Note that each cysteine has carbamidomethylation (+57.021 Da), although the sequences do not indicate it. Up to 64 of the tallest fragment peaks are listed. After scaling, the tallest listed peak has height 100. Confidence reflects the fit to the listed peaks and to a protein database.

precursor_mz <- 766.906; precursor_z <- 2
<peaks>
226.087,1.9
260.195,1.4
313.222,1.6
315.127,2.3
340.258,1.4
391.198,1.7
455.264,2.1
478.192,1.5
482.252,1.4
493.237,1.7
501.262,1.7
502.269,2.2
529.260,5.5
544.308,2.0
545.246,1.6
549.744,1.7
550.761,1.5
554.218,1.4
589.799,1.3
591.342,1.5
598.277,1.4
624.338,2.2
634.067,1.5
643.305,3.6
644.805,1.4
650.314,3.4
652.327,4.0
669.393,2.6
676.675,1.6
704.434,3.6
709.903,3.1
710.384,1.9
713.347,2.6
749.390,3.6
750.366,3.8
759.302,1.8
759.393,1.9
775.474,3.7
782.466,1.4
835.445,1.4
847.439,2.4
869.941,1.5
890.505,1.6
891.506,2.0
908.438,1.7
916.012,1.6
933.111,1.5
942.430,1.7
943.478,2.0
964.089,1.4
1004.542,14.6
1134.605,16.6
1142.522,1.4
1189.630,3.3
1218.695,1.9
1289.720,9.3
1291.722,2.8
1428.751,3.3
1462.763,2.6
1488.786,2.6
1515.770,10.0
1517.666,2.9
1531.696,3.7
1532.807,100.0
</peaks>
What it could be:
1. NEAK[hydroxyisobutyryl]NDALSMIIK (90%)
Modified residues: hydroxyisobutyrylation on K4
Elemental formula: C65H113N17O23S
Calculated monoisotopic mass: 1531.7916 Da
Explained intensity: 19%
Backbone bonds with an ion: 8 of 12
Ion assignments: {"260.195": "y2 +IK", "591.342": "y5 +SMI", "704.434": "y6 +L", "775.474": "y7 +A", "890.505": "y8 +D", "1004.542": "y9 +N", "1218.695": "y10 +K[hydroxyisobutyryl]", "1289.720": "y11 +A", "315.127": "b3 +NEA", "529.260": "b4 +K[hydroxyisobutyryl]", "643.305": "b5 +N", "226.087": "b2-H2O", "1142.522": "b10-H2O", "501.262": "a4"}

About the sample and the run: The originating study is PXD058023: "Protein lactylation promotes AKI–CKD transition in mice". The sample was taken from Mus musculus. Recorded for this sample: material: kidney. For digestion, trypsin was used. Acquisition was done on timsTOF Pro. Note that fragments of known charge are reported as if singly charged.